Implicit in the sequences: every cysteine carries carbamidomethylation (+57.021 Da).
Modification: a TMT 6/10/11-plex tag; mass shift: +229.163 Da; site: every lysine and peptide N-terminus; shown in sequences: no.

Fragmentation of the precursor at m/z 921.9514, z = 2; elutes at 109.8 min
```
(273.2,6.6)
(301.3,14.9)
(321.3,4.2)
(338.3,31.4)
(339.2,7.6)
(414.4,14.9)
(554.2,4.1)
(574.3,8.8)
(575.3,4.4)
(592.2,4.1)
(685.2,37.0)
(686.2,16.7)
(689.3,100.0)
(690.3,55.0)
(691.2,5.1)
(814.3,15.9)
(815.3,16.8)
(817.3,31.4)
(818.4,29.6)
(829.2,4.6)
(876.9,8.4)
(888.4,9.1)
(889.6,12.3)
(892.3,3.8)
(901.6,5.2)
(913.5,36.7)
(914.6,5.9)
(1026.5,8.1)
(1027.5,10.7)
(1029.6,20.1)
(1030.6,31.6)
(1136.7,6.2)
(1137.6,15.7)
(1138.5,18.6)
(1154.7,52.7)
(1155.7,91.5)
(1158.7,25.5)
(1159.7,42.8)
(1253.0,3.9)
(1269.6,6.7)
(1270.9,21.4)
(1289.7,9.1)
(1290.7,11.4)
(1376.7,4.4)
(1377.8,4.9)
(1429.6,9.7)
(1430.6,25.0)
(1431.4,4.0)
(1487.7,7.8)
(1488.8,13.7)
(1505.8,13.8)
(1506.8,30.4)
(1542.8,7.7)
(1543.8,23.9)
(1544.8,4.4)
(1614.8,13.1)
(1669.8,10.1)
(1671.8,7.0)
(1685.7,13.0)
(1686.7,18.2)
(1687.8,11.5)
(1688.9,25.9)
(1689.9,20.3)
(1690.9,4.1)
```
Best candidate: ALCDQVIEMSEYR 0.99
Modified residues: only the fixed ones; Monoisotopic mass: 1841.8855 Da; Error: +1.5 ppm; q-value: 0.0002; From protein: Nucleolar protein 58 (PAPYR_4660, A0ABQ8URK7); Position in protein: 250-262; Taxon: Paratrimastix pyriformis; Measured neutral mass: 1841.888 Da; Residues whose order the peaks leave open: V6-I7, Y12-R13
Peak assignments: b4 at 689.3, b4 M+1 at 690.3, y9 at 1154.7, y5 at 685.2, y2 at 338.3, b5 at 817.3, b8 at 1158.7, b7 at 1029.6, y5 M+1 at 686.2, y6 at 814.3, y9-NH3 at 1137.6, b1 at 301.3, b2 at 414.4, b11 at 1505.8, b11-NH3 at 1488.8, y11 at 1429.6, b9 at 1289.7, b3 at 574.3, y8 at 1026.5, b11-H2O at 1487.7, y12 at 1542.8, y10 at 1269.6, a1 at 273.2, y9-H2O at 1136.7, b10 at 1376.7, b3 M+1 at 575.3, y2-NH3 at 321.3, y4 at 554.2

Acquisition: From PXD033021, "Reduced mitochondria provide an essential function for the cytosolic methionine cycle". Biological source: Paratrimastix pyriformis. Recorded for this sample: material: cells; tmt channels: differential centrifugation subcellular fractions (LOPIT). Peptides were produced with trypsin as the protease. Acquisition: CID on Orbitrap Fusion. MS2 resolution: low (0.5 m/z tolerance).